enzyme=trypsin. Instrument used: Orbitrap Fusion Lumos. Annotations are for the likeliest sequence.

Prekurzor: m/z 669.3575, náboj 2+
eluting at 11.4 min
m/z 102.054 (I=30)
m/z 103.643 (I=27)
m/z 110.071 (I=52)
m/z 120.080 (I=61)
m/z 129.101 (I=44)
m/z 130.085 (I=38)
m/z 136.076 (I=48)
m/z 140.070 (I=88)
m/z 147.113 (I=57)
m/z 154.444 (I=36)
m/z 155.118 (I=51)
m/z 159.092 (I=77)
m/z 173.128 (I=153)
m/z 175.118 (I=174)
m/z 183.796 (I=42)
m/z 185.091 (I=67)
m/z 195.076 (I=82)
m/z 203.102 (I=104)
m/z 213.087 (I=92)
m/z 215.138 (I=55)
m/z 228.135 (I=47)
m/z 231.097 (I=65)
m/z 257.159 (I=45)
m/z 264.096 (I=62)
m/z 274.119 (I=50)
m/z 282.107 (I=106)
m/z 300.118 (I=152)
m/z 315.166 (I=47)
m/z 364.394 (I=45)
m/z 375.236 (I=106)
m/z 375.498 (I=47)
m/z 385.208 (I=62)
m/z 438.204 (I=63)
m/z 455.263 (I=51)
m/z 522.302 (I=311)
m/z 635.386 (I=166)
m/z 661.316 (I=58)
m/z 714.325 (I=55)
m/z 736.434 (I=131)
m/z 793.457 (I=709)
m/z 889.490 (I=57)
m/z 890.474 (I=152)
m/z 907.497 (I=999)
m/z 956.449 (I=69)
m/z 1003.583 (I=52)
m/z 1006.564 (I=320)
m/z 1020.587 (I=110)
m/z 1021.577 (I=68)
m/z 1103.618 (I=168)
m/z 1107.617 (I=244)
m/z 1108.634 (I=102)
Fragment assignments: 175.118 [y(1) +R], 375.236 [y(3) +TV], 522.302 [y(4) +F], 635.386 [y(5) +I], 736.434 [y(6) +T], 793.457 [y(7) +G], 907.497 [y(8) +N], 1020.587 [y(9) +L], 1107.617 [y(10) +S], 231.097 [b(2) +ET], 257.159 [y(2)-NH3], 889.490 [y(8)-H2O], 890.474 [y(8)-NH3], 213.087 [b(2)-H2O], 300.118 [b(3)-H2O], 102.054 [a(1)], 203.102 [a(2)], 215.138 [int(TI)], 228.135 [int(LN)], 315.166 [int(SLN)], 120.080 [imm F]
Matches:
#1 ETSLNGTIFTVR, confident
PTMs: none | Calculated mass: 1336.6987 Da | Cleavages seen: 9 of 11 | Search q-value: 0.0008 | Observed mass: 1336.700 Da | Order taken from the database: E1-T2, T10-V11